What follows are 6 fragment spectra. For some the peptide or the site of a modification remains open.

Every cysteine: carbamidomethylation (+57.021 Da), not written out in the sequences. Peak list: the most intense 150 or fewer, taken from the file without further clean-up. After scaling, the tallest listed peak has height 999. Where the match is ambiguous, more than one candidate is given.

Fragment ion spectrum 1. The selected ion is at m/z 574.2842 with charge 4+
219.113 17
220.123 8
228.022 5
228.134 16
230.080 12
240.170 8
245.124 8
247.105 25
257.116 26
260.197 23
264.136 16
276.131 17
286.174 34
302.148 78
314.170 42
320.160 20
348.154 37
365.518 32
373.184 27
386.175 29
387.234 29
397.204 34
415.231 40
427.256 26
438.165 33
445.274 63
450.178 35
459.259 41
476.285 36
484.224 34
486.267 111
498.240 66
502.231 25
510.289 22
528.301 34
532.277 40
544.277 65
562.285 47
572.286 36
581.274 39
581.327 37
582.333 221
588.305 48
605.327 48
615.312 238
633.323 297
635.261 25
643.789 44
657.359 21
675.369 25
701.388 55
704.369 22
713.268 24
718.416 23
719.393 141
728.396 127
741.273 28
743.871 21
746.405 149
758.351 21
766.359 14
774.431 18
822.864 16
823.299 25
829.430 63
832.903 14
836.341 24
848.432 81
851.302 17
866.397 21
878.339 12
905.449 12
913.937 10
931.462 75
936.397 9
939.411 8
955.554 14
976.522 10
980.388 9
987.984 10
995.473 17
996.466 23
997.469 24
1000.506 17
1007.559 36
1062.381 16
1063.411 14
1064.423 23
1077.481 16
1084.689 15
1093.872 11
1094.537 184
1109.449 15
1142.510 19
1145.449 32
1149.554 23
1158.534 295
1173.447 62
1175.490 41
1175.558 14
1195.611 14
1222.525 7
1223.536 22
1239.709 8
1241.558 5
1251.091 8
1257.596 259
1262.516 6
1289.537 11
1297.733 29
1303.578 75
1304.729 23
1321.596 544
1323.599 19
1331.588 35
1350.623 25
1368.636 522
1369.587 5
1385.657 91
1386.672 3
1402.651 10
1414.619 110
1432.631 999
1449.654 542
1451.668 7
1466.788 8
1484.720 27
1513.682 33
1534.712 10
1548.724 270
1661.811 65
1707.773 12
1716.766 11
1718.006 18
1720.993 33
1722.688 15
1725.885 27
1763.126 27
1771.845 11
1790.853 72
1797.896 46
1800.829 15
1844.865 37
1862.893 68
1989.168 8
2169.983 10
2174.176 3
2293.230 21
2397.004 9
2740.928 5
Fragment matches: [(219.11, "b2"), (228.13, "internal VQ"), (260.20, "y2"), (286.17, "internal ATL"), (302.15, "b3-H2O"), (314.17, "internal LAE"), (320.16, "b3"), (415.23, "b4-H2O"), (427.26, "internal LAEL"), (445.27, "y4"), (486.27, "b5-H2O"), (498.24, "y8++"), (582.33, "y5"), (605.33, "a6"), (615.31, "b6-H2O"), (633.32, "b6"), (718.42, "a7"), (719.39, "y6"), (728.40, "b7-H2O"), (746.41, "b7"), (766.36, "y12-NH3++"), (848.43, "y7"), (987.98, "y16++"), (995.47, "y8"), (1094.54, "y9-CH4SO"), (1158.53, "y9"), (1257.60, "y10-CH4SO"), (1303.58, "y10-H2O"), (1321.60, "y10"), (1385.66, "y11-CH4SO"), (1386.67, "y11-CH4SO isotope"), (1432.63, "y11-NH3"), (1449.65, "y11"), (1484.72, "y12-CH4SO"), (1548.72, "y12"), (1661.81, "y13"), (1790.85, "y14"), (1797.90, "y15-CH4SO"), (1844.87, "y15-NH3")]
Possible sequences:
1. FATLAELVQYYM[+15.9949]EHHGQLK (0.99)

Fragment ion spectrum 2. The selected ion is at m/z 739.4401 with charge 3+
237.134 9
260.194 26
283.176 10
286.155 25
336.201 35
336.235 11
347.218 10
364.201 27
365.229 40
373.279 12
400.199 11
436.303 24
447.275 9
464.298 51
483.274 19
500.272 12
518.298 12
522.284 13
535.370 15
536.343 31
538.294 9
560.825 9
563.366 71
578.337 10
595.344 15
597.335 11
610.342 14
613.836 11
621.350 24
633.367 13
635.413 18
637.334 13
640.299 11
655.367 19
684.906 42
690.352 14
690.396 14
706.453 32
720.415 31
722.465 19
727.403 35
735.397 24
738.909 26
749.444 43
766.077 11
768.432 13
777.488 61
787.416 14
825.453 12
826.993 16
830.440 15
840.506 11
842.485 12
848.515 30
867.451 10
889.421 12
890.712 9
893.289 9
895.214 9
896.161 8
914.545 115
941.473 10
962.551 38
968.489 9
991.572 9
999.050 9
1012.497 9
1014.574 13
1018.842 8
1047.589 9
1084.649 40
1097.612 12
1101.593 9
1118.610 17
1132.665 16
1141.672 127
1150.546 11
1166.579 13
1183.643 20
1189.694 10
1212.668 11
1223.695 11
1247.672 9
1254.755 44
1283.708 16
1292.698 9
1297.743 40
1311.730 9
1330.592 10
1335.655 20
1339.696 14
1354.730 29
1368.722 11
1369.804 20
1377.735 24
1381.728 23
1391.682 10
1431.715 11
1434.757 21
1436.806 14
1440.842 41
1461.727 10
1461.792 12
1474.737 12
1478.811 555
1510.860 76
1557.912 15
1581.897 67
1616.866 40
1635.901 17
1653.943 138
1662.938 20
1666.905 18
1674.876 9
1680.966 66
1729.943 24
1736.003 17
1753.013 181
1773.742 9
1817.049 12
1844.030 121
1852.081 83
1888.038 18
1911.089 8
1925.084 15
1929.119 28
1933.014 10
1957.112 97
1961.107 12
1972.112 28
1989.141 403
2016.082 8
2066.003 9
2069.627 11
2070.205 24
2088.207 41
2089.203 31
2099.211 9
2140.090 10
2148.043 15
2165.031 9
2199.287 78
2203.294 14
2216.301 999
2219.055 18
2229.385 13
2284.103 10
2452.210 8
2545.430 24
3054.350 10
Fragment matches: [(237.13, "internal VH"), (260.19, "y2"), (286.16, "internal VW"), (336.20, "internal VHV"), (347.22, "b3-H2O"), (365.23, "b3"), (373.28, "y3"), (400.20, "internal WVN"), (436.30, "a4"), (447.28, "b4-NH3"), (464.30, "b4"), (522.28, "internal HVVW"), (535.37, "a5"), (536.34, "y4"), (563.37, "b5"), (595.34, "b11++"), (635.41, "y5"), (684.91, "y13++"), (706.45, "y6"), (720.42, "b13++"), (749.44, "b6"), (777.49, "y7"), (848.52, "b7"), (914.55, "y8"), (962.55, "b8"), (1084.65, "y10"), (1132.67, "b10"), (1141.67, "y11"), (1254.76, "y12"), (1510.86, "b14"), (1581.90, "b15"), (1653.94, "y15"), (1680.97, "b16"), (1753.01, "y16"), (1844.03, "b17"), (1852.08, "y17"), (1929.12, "a18"), (1957.11, "b18"), (1972.11, "y18-NH3"), (1989.14, "y18"), (2070.21, "b19"), (2088.21, "y19"), (2089.20, "y19 isotope"), (2216.30, "precursor")]
Possible sequences:
1. KVHVVWVNIGGLHAAVYLLK (0.99)

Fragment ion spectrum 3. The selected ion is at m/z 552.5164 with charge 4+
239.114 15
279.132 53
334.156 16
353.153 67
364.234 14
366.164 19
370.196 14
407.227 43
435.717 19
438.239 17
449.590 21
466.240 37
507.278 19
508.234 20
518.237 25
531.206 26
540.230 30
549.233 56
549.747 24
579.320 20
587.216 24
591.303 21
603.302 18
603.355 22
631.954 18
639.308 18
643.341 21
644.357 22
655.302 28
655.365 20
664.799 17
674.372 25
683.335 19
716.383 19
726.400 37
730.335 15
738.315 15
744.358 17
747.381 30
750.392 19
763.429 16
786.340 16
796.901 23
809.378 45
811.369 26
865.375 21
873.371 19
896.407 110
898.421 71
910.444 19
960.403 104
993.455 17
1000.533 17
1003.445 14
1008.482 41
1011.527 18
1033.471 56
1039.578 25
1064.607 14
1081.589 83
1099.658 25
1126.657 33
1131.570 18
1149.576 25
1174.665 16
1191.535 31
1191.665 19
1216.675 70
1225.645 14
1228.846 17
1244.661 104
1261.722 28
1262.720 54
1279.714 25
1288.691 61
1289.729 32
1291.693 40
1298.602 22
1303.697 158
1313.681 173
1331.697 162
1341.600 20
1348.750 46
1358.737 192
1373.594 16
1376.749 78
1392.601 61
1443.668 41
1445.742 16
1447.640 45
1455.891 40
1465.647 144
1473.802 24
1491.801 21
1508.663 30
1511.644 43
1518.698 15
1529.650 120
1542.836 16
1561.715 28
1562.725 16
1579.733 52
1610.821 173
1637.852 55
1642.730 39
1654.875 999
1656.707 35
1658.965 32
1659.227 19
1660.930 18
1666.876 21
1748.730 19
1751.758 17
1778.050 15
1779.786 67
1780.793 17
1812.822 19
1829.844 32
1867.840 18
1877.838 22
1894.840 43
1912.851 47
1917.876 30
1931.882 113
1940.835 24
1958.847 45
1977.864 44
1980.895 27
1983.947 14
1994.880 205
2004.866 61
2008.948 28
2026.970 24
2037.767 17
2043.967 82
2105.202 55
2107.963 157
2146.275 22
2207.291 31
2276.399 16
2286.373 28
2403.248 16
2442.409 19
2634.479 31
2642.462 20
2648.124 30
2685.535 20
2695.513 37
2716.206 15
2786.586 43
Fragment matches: [(508.23, "y3"), (540.23, "y8-H2O++"), (549.23, "y8++"), (591.30, "y4-CH4SO"), (631.95, "y15+++"), (655.30, "y4"), (786.34, "y5"), (809.38, "y6-CH4SO"), (873.37, "y6"), (896.41, "y7-CH4SO"), (960.40, "y7"), (1033.47, "y8-CH4SO"), (1392.60, "y11"), (1465.65, "y12-CH4SO"), (1511.64, "y12-H2O"), (1529.65, "y12"), (1642.73, "y13"), (1779.79, "y14"), (1780.79, "y14 isotope"), (1829.84, "y15-CH4SO"), (1977.86, "y16-NH3"), (1994.88, "y16"), (2043.97, "y17-CH4SO"), (2107.96, "y17")]
Possible sequences:
1. VLTNHIHTGHHSSMFWM[+15.9949]R (0.98)

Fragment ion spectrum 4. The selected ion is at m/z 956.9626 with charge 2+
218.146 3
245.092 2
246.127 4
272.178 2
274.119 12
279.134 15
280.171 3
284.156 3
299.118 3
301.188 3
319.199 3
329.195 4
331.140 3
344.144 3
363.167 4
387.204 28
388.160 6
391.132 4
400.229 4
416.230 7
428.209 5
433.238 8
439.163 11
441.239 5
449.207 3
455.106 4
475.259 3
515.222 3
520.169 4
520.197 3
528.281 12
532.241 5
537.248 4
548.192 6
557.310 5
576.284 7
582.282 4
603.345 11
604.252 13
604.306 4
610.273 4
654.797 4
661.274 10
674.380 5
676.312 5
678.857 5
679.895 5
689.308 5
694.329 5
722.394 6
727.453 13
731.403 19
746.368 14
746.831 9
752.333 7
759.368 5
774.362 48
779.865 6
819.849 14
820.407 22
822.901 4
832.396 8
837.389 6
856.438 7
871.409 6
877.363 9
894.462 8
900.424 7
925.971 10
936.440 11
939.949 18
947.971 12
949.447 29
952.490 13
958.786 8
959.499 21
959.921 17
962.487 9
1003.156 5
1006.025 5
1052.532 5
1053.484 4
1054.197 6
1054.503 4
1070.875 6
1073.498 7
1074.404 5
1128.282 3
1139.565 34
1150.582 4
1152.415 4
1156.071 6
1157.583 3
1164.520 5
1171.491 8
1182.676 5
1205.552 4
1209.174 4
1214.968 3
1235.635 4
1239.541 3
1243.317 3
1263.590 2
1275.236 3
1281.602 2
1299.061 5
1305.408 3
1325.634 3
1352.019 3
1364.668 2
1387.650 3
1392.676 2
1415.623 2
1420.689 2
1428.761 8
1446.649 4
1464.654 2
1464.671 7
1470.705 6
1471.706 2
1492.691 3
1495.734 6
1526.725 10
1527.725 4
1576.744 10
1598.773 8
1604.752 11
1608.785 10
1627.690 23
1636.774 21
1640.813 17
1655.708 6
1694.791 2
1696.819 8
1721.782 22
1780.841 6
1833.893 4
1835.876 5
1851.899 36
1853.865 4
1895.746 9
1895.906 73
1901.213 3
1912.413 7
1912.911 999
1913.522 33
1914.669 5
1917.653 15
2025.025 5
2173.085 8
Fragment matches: none
Possible sequences: unidentified

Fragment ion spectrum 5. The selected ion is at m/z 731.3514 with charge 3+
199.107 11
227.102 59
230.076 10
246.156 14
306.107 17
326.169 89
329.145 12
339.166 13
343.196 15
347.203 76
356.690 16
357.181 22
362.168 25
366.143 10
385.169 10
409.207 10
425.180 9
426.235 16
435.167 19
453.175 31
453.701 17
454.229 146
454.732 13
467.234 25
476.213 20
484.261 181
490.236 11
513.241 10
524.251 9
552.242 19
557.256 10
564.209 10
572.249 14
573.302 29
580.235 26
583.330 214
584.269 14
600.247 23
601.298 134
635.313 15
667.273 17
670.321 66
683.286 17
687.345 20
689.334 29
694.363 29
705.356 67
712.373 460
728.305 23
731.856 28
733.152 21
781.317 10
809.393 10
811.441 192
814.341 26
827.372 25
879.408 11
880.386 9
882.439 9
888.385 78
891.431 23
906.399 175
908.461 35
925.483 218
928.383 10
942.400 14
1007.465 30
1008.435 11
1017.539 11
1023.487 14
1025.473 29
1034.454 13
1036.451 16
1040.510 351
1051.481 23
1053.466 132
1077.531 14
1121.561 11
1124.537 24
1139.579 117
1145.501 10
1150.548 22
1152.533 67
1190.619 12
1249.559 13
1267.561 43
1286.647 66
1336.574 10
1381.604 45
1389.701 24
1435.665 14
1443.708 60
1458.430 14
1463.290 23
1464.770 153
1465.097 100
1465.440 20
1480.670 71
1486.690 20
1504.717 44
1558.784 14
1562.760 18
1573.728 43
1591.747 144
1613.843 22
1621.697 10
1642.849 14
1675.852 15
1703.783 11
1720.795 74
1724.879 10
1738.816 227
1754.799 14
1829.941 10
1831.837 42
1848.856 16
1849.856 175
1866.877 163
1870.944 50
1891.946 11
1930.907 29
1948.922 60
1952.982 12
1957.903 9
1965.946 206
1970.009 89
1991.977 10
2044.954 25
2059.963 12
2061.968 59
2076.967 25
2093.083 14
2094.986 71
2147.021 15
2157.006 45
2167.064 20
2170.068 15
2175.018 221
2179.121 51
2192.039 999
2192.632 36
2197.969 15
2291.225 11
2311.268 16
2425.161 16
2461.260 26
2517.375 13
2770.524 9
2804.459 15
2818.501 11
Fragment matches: none
Possible sequences: no reliable match

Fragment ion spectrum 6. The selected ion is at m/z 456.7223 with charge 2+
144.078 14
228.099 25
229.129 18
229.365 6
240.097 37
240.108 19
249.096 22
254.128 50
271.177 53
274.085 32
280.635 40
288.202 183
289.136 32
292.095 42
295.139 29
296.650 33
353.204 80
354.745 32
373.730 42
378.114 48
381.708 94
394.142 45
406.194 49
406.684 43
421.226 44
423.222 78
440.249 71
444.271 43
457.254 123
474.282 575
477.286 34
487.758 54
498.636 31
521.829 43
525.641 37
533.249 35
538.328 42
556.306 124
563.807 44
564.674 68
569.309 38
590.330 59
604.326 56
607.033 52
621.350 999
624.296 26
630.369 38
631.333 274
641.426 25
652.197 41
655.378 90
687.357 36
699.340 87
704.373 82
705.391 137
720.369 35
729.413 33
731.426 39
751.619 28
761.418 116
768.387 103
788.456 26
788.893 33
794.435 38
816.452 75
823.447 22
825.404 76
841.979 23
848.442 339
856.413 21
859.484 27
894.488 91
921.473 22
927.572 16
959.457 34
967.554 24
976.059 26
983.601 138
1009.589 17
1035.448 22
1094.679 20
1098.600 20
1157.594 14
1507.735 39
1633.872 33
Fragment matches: [(228.10, "b3-CH4SO"), (271.18, "y2-NH3"), (274.09, "b3-H2O"), (288.20, "y2"), (292.10, "b3"), (474.28, "y3"), (604.33, "y4-NH3"), (621.35, "y4"), (768.39, "y5"), (825.40, "y6")]
Possible sequences:
1. SGM[+15.9949]FWLR (0.90)

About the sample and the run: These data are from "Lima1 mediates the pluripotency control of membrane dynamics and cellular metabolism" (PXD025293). Material from Mus musculus was analysed. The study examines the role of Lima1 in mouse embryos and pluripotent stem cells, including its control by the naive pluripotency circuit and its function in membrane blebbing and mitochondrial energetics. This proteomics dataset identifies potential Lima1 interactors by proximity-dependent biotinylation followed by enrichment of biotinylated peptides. Peptides were produced with trypsin as the protease. Instrument for these spectra: timsTOF Pro. Charge deconvolution was applied to those fragments whose charge was readable.